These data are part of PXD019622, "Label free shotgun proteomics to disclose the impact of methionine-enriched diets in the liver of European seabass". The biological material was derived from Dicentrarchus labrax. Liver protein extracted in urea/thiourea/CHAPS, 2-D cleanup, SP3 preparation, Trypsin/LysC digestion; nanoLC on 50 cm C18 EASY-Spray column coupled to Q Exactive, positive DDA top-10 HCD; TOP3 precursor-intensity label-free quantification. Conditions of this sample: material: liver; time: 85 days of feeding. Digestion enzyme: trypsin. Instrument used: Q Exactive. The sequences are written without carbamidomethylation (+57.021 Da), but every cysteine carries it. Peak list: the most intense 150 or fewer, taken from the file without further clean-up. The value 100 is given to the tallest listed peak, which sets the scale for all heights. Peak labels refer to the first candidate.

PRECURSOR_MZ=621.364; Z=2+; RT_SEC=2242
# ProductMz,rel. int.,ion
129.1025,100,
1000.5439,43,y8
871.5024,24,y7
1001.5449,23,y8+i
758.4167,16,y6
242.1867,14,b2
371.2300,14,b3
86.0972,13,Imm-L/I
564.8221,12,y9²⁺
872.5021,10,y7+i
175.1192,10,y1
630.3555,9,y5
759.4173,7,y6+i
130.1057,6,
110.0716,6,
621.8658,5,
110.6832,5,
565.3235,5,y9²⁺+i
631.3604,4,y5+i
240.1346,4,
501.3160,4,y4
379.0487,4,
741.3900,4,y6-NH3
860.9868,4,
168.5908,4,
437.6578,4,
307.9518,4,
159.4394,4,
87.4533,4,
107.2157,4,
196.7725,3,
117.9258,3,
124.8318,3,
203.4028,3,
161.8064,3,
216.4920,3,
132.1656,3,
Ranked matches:
- LKELQENLVR, probability 99%
Modified residues: none | Calculated monoisotopic mass: 1240.7139 Da | Bond coverage: 7 of 9 | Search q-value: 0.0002 | Source protein: Histidine ammonia-lyase (hal, A0A8C4IDN4) | Residues: 180-189 | Species: Dicentrarchus labrax | Measured neutral mass: 1240.713 Da | Order taken from the database: N7-V9